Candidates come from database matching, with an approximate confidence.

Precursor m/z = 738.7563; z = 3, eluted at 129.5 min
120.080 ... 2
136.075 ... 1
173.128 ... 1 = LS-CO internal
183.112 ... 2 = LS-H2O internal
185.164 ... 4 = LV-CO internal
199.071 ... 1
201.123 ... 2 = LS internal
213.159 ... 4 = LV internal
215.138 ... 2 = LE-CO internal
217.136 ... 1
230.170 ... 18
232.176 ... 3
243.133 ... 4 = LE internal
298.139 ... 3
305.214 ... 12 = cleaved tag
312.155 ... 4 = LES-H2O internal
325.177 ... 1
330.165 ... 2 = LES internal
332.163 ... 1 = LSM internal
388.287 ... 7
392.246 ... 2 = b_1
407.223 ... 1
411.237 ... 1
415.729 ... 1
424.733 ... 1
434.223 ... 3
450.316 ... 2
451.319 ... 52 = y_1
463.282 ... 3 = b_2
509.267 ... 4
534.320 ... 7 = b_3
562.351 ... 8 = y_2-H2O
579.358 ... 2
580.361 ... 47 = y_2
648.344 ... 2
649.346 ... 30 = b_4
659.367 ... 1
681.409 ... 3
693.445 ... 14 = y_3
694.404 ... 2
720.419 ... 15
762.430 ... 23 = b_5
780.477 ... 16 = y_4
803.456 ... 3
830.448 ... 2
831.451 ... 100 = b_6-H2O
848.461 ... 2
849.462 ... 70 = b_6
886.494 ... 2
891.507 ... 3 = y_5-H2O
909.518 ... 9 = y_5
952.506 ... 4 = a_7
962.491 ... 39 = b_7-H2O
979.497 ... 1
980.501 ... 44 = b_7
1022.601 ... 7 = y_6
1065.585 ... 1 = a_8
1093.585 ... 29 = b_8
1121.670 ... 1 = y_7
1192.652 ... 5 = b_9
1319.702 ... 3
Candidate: (+304.21)-SAADLSMLVLESLEK(+304.21) (prob. 0.99)
Chemical formula: C85[13C]14H170N18[15N]4O31S
Matched intensity: 86%
Protein: Golgi to ER traffic protein 4 homolog (Get4, Q9D1H7)
Organism: Mus musculus
Precursor neutral mass: 2213.247 Da
Cleavage: one end was not made by the enzyme
Order not shown by the fragments: none

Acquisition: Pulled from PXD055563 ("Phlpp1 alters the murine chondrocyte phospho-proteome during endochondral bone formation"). The origin of the sample is Mus musculus. Sample details: material: chondrocytes; extract: total protein (unenriched); fraction: 10. Protease for the digest: trypsin. Spectra were acquired on Orbitrap Fusion Lumos.